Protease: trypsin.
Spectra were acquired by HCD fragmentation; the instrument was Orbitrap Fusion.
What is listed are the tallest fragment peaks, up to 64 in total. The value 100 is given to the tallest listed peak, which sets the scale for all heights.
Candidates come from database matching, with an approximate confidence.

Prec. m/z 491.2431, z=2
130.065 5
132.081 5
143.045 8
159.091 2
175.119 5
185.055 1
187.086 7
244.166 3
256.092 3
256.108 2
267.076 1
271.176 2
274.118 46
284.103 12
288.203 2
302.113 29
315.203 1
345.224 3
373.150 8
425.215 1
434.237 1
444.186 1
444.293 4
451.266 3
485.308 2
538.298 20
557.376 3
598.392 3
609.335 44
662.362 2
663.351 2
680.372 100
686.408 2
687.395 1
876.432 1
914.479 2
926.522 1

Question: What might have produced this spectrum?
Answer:
1. DWAASYLR (prob. 99%)

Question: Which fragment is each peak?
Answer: 680.37: y6, 274.12: a2, 609.34: y5, 302.11: b2, 538.30: y4, 284.10: b2-H2O, 373.15: b3, 175.12: y1, 451.27: y3, 662.36: y6-H2O, 159.09: Imm-W, 288.20: y2, 271.18: y2-NH3, 663.35: y6-NH3, 425.22: y7-NH3++, 444.19: b4, 434.24: y3-NH3
Another precursor seems to contribute: IKVSEEVEIVGLR/3 at m/z 490.96, with 345.22: y3, 444.29: y4, 557.38: y5, 914.48: b8